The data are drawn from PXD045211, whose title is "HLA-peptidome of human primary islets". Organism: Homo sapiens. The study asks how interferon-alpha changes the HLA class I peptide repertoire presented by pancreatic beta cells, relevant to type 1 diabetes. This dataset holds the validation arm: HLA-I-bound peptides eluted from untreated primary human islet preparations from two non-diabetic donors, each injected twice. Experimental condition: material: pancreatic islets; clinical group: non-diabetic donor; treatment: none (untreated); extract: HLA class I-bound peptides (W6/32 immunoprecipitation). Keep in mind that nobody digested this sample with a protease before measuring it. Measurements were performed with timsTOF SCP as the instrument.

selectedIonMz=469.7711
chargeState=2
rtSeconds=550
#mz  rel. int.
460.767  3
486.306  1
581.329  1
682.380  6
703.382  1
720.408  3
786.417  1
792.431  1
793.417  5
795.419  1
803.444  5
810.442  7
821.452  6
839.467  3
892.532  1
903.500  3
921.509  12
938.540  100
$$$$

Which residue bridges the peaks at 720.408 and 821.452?
A residue mass of 101.048, that of threonine (T), matches the observed gap of 101.044.

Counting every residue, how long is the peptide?
A total of 8 residues.

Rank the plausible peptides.
KQTKSFTV
Match confidence: 99%

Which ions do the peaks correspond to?
460.767: prec-H2O++
486.306: b4
581.329: y5
682.380: y6
703.382: b6-NH3
720.408: b6
792.431: y7-H2O
793.417: y7-NH3
803.444: b7-H2O
810.442: y7
821.452: b7
938.540: prec

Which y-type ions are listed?
y5, y6 and y7.

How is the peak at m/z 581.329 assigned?
mz=581.329; ion=y5; description=the last 5 residues (KSFTV), charge 1+

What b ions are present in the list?
b4, b6 and b7.

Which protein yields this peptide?
Vigilin (HDLBP, Q00341), residues 723 to 730.